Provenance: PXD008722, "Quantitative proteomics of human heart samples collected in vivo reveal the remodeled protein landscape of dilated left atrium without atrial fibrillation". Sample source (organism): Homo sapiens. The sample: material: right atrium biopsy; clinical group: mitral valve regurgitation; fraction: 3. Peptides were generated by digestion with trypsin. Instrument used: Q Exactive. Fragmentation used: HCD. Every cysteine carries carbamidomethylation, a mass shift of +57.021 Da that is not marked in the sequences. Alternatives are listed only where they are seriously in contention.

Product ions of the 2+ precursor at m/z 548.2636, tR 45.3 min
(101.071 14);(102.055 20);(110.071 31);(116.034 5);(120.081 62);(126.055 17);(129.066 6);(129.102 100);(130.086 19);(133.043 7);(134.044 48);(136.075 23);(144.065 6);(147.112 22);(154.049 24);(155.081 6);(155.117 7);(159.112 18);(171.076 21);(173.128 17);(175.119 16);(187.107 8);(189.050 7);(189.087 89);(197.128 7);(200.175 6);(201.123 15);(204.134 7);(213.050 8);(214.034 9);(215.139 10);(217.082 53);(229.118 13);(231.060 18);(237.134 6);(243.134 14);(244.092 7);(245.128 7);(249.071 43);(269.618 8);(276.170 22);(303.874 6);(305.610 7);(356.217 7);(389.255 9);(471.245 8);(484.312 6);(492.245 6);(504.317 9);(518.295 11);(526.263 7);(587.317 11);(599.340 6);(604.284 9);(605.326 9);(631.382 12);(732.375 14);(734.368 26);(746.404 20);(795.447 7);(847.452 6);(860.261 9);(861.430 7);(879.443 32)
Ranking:
* SEFKLEIDD (about even)
* SEFKLELDD (about even)
Leucine and isoleucine cannot be told apart here.
Measured neutral mass: 1094.513 Da
What each peak is (first sequence):
* 102.055 = immonium E
* 116.034 = y(1)-H2O
* 120.081 = immonium F
* 134.044 = y(1)
* 189.087 = a(2)
* 201.123 = internal-ID-CO
* 215.139 = internal-LE-CO
* 217.082 = b(2)
* 229.118 = internal-ID
* 231.060 = y(2)-H2O
* 243.134 = internal-LE
* 249.071 = y(2)
* 276.170 = internal-FK
* 356.217 = internal-LEI
* 389.255 = internal-FKL
* 471.245 = internal-LEID
* 484.312 = internal-KLEI
* 492.245 = b(4)
* 518.295 = internal-EFKL
* 587.317 = b(5)-H2O
* 604.284 = y(5)
* 605.326 = b(5)
* 732.375 = y(6)
* 734.368 = b(6)
* 847.452 = b(7)
* 861.430 = y(7)-H2O
* 879.443 = y(7)